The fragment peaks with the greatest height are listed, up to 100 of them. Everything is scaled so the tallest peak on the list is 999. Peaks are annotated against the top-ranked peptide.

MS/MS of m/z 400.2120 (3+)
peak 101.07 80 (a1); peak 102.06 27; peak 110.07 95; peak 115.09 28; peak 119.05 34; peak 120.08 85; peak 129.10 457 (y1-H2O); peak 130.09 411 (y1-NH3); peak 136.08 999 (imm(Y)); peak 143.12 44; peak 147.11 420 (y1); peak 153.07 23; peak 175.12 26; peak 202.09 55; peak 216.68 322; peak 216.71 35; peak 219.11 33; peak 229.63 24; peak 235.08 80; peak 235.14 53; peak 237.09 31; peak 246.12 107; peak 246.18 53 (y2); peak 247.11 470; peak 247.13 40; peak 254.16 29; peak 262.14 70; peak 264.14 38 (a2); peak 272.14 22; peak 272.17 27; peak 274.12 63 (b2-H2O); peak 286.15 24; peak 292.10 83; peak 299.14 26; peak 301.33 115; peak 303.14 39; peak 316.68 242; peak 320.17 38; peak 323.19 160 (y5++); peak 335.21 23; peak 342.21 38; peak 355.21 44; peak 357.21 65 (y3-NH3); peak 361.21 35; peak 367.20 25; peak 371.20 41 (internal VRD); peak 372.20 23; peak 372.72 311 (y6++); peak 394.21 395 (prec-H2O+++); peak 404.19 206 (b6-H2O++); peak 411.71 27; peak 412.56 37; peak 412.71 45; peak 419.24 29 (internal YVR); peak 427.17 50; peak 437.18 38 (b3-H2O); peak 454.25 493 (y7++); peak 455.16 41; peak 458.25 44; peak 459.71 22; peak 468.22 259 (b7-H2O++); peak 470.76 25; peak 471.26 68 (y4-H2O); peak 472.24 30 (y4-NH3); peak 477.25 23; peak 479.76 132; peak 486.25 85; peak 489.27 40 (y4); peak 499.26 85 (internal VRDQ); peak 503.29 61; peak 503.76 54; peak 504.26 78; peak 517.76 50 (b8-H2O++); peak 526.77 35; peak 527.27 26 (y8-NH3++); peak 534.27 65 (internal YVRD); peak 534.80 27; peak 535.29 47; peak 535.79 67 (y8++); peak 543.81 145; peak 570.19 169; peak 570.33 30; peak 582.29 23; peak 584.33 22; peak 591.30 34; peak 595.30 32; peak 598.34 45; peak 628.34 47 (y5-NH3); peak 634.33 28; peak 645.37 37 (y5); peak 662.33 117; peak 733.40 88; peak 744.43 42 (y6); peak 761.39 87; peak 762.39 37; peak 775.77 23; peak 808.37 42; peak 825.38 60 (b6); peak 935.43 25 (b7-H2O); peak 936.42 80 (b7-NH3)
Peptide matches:
1. QYYVRDQVK, probability 0.99
Chemical formula: C54H83N15O16
Precursor error: -0.0 ppm
Protein: SEC14-like protein 2 (Sec14l2, Q99J08)
Position in protein: 267-275
Precursor neutral mass: 1197.614 Da

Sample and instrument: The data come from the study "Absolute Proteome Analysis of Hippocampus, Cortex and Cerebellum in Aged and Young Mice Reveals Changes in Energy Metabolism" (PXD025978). The sample material stems from Mus musculus. Conditions of this sample: strain: C57BL/10J; extract: SDS lysate, MED FASP LysC and trypsin digest. The digestion used trypsin. The spectra come from Q Exactive HF, and fragmentation was by HCD.